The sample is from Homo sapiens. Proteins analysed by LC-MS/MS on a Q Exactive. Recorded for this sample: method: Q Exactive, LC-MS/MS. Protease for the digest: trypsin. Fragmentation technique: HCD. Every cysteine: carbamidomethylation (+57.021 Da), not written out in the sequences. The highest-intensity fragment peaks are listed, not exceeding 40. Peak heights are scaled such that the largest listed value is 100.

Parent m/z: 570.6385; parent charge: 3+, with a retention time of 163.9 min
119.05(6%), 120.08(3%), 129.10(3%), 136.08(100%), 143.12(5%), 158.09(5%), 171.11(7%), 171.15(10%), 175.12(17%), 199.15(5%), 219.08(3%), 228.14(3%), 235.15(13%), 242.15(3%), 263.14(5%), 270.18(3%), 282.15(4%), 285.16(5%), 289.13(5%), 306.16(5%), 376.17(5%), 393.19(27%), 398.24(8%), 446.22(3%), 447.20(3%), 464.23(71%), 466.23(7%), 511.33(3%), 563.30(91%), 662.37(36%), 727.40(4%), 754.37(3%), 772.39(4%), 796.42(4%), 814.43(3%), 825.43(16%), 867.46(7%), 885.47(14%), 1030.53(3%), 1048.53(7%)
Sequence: IGVQLTDSAYVVASMR
Reliability: 0.99
Close rivals: none found
Modified residues: none
Chemical formula: C74H124N20O24S
Backbone bonds with an ion: 13 of 15
Observed mass: 1708.894 Da
Residues the ladder does not order: I1-G2, T6-D7
What each peak is: imm(Y) (136.08), y5 (563.30), y4 (464.23), y6 (662.37), y3 (393.19), y1 (175.12), y7 (825.43), b9 (885.47), int. YV-CO (235.15), int. VV-CO (171.15), b4 (398.24), b10 (1048.53), b2 (171.11), b9-H2O (867.46), int. YV (263.14), a2 (143.12), int. GVQ (285.16), y2-NH3 (289.13), y3-NH3 (376.17), int. VV (199.15), y2 (306.16), y1-NH3 (158.09), y5²⁺ (282.15), b8-H2O (796.42), b7 (727.40), y4-NH3 (447.20), b5 (511.33), b10-H2O (1030.53), y4-H2O (446.22), b3 (270.18), b8 (814.43), int. QL (242.15), int. SM (219.08), int. VQ (228.14)